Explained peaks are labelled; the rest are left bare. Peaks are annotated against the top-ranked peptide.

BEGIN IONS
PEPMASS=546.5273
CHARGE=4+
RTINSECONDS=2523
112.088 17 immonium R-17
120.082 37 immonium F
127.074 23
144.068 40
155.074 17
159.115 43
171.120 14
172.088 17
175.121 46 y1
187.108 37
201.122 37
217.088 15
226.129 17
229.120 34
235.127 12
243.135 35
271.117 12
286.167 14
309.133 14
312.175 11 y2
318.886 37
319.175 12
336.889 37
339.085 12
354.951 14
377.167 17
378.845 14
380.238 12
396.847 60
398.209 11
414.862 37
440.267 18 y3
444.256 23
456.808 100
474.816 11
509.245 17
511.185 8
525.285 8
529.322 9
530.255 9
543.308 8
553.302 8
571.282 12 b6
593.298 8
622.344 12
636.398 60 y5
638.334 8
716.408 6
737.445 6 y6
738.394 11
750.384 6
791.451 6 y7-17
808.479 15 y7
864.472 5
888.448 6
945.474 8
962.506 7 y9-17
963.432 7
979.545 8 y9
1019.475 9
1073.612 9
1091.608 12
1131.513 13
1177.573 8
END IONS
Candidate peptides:
#1 DTPGVTSFVGNEGNATPVKHR - 90%
Modified residues: none
Elemental formula: C93H147N29O32
Monoisotopic mass: 2182.0767 Da
Precursor error: +1.6 ppm
Bonds covered: 8 of 20
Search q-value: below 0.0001
Neutral mass: 2182.080 Da
Residues the ladder does not order: D1-T6, S7-E12, G13-N14, P17-V18

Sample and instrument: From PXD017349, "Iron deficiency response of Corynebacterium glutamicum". The sample material stems from Corynebacterium glutamicum ATCC 13032. Sample conditions: strain: ATCC 13032; genotype: wild type; material: cells; medium: glucose minimal medium; time: late exponential phase; treatment: regular iron; dose: 36 µM iron. Digestion enzyme: trypsin. Instrument used: TripleTOF 6600.